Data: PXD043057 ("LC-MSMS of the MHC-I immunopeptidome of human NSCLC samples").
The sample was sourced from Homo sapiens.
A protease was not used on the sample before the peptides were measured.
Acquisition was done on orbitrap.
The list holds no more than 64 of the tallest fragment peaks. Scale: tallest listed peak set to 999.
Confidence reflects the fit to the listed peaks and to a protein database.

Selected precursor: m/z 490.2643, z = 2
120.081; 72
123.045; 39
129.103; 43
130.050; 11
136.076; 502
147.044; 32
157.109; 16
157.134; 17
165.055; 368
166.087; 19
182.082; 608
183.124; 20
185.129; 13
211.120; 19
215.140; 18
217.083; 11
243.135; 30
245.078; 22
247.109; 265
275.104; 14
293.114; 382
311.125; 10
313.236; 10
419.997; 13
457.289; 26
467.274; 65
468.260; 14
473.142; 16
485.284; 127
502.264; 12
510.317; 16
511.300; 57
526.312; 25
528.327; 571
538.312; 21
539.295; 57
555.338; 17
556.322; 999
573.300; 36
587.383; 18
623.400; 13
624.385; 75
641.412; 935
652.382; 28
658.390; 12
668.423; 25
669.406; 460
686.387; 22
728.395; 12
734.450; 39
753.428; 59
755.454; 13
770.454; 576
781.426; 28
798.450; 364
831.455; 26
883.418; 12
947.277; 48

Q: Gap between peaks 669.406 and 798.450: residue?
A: The gap equals 129.044 and corresponds to glutamate (E), which has a residue mass of 129.043.

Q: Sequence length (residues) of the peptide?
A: 9 residues long.

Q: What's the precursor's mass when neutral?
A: 978.514 Da. Working: subtract the proton mass 1.00728 from the m/z, then multiply by 2.

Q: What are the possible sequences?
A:
  RALGSAIEY: almost certain

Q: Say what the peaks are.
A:
| m/z | ion |
|---|---|
| 182.082 | y1+ |
| 311.125 | y2+ |
| 485.284 | b5+ |
| 556.322 | b6+ |
| 669.406 | b7+ |
| 798.450 | b8+ |
| 293.114 | y2-H2O+ |
| 211.120 | b2-NH3+ |
| 467.274 | b5-H2O+ |
| 468.260 | b5-NH3+ |
| 538.312 | b6-H2O+ |
| 539.295 | b6-NH3+ |
| 652.382 | b7-NH3+ |
| 781.426 | b8-NH3+ |
| 313.236 | a3+ |
| 457.289 | a5+ |
| 528.327 | a6+ |
| 641.412 | a7+ |
| 770.454 | a8+ |
| 157.134 | internal-AL-CO |
| 185.129 | internal-AL |
| 215.140 | internal-IE-CO |
| 243.135 | internal-IE |
| 136.076 | immonium Y |

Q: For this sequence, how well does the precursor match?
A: Since the calculated m/z is 490.2640, the error works out to +0.6 ppm.

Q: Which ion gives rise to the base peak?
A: It is b6+ at m/z 556.322: the first 6 residues (RALGSA), charge 1+.